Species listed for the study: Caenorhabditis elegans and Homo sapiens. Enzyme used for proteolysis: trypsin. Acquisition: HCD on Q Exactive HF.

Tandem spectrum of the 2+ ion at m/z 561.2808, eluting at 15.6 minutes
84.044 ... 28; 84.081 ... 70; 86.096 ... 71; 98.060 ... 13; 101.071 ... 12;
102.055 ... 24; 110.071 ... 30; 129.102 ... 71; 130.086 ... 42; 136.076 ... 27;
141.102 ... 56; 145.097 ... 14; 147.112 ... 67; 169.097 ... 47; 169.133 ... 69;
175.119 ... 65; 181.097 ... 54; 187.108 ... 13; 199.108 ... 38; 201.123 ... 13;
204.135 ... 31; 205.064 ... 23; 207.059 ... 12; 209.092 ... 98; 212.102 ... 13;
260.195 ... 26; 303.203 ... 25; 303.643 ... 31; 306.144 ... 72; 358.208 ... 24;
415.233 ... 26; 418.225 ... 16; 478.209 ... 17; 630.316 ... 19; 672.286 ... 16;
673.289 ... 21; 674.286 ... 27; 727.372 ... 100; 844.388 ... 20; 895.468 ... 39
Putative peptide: EPPAPSQGPGGK
Assignment confidence: secure
Theoretical neutral mass: 1120.5513 Da
Precursor error: -3.8 ppm
Protein: mRNA export factor GLE1 (GLE1, Q53GS7)
Protein positions: 362-373
Taxon: Homo sapiens
Measured neutral mass: 1120.547 Da
Peak annotations: 147.112 = y1 +K; 204.135 = y2 +G; 358.208 = y4 +PG; 415.233 = y5 +G; 630.316 = y7 +SQ; 727.372 = y8 +P; 895.468 = y10 +PA; 129.102 = y1-18; 130.086 = y1-17; 187.108 = y2-17; 209.092 = b2-18; 306.144 = b3-18; 844.388 = b9-17; 102.055 = a1; 199.108 = a2; 141.102 = internal PA-28; 169.097 = internal PA; 212.102 = internal GPG; 84.044 = immonium E-18; 84.081 = immonium K-17; 101.071 = immonium Q